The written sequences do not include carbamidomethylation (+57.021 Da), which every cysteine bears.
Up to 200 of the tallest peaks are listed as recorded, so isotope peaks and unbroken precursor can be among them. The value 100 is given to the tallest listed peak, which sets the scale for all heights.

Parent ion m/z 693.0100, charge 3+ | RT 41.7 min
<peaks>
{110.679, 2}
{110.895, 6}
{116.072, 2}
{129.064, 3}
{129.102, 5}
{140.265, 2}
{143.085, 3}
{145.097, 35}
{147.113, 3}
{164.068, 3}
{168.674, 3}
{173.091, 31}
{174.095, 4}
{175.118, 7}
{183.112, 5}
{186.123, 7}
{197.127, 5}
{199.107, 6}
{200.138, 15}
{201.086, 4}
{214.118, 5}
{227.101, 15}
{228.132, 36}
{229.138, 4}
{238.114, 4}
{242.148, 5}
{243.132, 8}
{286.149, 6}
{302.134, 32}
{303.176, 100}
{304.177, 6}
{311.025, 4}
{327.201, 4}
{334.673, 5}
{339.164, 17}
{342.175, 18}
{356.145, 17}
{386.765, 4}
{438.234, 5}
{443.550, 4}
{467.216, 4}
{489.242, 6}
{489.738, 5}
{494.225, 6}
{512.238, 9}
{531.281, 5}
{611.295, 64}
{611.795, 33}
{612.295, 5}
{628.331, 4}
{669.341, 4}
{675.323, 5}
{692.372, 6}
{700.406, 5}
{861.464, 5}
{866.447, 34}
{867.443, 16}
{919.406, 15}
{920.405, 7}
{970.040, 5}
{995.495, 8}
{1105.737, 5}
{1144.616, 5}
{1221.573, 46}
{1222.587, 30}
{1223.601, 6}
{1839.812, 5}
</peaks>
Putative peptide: TAELNVQ[+0.9840]VPEEPTHLDQR, about even; alternatively TAELNVQVPEEPTHLDQR as its M+1 isotope, less likely; alternatively TAELN[+0.9840]VQVPEEPTHLDQR, less likely
Peaks accounted for under the best match: 145.10 (a2), 173.09 (b2), 174.10 (b2 isotope), 175.12 (y1), 186.12 (int. NV-CO), 197.13 (int. VP), 199.11 (int. PT), 200.14 (int. LN-CO), 201.09 (int. AE), 214.12 (int. NV), 227.10 (int. PE), 228.13 (int. LN), 229.14 (int. LN isotope), 243.13 (int. EL), 286.15 (y2-NH3), 302.13 (b3), 303.18 (y2), 304.18 (y2 isotope), 327.20 (int. LNV), 334.67 (y5++), 356.15 (int. PEE), 489.24 (y8-H2O++), 512.24 (b5-NH3), 531.28 (y4), 611.30 (y10++), 611.80 (y10++ isotope), 612.30 (y10++ 2nd isotope), 628.33 (b6), 866.45 (y7), 867.44 (y7 isotope), 995.50 (y8), 1221.57 (y10), 1222.59 (y10 isotope), 1223.60 (y10 2nd isotope)

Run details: The sample originates from Homo sapiens. enzyme=trypsin. These are HCD spectra.